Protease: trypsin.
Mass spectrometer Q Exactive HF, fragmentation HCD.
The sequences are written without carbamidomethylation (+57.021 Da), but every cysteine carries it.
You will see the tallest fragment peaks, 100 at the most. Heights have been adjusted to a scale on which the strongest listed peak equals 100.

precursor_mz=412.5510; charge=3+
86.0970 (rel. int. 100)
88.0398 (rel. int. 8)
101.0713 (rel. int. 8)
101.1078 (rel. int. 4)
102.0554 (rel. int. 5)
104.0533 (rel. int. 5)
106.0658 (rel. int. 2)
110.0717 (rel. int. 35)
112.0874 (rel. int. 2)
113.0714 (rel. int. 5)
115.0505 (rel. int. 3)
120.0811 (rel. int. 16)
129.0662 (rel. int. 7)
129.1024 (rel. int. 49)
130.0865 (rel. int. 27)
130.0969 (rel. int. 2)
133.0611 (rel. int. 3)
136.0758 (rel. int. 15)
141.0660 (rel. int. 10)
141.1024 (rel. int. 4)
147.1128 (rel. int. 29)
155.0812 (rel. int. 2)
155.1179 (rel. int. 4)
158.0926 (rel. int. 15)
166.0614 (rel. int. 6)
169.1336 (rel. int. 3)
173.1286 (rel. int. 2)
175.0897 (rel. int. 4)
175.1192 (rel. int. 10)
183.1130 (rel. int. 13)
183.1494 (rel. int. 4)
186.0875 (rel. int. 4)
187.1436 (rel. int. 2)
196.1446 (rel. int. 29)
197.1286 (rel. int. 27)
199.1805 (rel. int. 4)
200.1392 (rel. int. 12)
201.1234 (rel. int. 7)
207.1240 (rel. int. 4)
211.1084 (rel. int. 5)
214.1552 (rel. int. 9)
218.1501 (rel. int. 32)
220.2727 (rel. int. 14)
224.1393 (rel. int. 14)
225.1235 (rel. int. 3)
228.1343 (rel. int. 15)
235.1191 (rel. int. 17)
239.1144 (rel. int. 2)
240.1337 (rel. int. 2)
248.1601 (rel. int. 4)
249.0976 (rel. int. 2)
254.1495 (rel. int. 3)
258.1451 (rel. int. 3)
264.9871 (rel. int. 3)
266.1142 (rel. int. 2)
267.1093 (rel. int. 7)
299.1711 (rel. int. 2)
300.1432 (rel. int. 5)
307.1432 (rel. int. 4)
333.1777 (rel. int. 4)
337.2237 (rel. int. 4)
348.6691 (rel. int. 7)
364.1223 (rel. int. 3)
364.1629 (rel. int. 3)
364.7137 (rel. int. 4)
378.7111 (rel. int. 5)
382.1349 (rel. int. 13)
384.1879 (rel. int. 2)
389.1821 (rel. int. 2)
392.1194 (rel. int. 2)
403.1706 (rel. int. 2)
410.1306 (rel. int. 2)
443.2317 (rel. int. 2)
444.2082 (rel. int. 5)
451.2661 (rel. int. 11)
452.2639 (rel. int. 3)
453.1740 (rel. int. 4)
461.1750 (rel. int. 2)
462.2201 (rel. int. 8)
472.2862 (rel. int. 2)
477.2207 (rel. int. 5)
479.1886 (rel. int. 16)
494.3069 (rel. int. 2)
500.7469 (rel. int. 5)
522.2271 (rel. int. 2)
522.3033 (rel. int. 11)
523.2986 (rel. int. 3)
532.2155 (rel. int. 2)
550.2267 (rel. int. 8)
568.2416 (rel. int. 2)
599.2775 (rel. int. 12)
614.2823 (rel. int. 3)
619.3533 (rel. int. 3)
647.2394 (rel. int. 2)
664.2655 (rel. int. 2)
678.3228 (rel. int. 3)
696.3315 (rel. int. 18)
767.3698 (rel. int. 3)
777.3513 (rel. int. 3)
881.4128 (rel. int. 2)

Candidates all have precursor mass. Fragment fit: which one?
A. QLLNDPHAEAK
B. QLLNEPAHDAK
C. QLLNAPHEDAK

Candidate C.

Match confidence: high
Fragment annotation:
  86.10 imm L/I
  88.04 imm D
  101.07 a_1
  101.11 imm K
  102.06 imm E
  110.07 imm H
  129.10 y_1-H2O
  130.09 y_1-NH3
  147.11 y_1
  158.09 internal NA-CO
  186.09 internal NA
  200.14 y_2-H2O
  201.12 y_2-NH3
  207.12 internal PH-CO
  214.16 a_2
  218.15 y_2
  224.14 b_2-H2O
  225.12 b_2-NH3
  228.13 internal LN
  235.12 internal PH
  239.11 internal HE-CO
  249.10 internal HE-H2O
  267.11 internal HE
  299.17 internal LNA
  300.14 y_5²⁺
  333.18 y_3
  337.22 b_3-H2O
  348.67 y_6²⁺
  364.12 internal HED-H2O
  364.16 internal PHE
  378.71 b_7-H2O²⁺
  382.13 internal HED
  384.19 y_7²⁺
  443.23 b_8-H2O²⁺
  444.21 y_4-H2O
  451.27 b_4-H2O
  453.17 internal HEDA
  462.22 y_4
  479.19 internal PHED
  500.75 b_9-H2O²⁺
  522.30 b_5-H2O
  550.23 internal PHEDA
  599.28 y_5
  619.35 b_6-H2O
  678.32 y_6-H2O
  696.33 y_6
  767.37 y_7
  881.41 y_8